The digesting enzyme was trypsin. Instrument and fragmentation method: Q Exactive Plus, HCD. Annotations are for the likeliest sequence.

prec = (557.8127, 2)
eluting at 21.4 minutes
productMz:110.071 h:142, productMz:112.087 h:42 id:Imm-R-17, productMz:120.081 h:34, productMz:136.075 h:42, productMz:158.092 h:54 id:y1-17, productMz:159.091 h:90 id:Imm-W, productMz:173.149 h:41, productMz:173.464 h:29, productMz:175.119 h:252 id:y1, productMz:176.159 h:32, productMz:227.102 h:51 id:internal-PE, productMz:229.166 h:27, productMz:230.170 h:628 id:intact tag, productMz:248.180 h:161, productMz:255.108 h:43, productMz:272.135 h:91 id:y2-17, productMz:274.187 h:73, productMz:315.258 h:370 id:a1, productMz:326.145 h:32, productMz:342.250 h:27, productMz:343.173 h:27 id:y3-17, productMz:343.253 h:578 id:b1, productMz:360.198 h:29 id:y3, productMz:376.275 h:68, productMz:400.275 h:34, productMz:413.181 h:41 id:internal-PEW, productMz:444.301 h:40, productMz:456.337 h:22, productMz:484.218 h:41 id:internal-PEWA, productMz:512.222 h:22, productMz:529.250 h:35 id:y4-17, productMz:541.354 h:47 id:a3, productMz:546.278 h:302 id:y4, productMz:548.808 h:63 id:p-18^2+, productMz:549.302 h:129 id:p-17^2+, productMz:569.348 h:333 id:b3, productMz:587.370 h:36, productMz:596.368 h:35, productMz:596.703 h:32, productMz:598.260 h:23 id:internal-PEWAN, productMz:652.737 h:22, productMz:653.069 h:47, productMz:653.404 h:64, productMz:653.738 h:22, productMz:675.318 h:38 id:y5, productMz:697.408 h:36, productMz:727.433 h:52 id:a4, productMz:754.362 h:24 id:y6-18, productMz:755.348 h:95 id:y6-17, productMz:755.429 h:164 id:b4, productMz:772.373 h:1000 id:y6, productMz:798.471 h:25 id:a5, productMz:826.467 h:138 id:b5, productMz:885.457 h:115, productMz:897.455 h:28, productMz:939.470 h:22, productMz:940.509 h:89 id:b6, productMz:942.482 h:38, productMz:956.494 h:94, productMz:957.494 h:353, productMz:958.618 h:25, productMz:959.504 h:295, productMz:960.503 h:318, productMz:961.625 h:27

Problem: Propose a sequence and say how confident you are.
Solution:
1. (+229.16)-LPEWANR (confident, 99%)

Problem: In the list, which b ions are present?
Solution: b1, b3, b4, b5 and b6.

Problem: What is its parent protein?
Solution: chitin synthase (CTHT_0030060, G0S3N8, Chaetomium thermophilum), residues 522 to 528.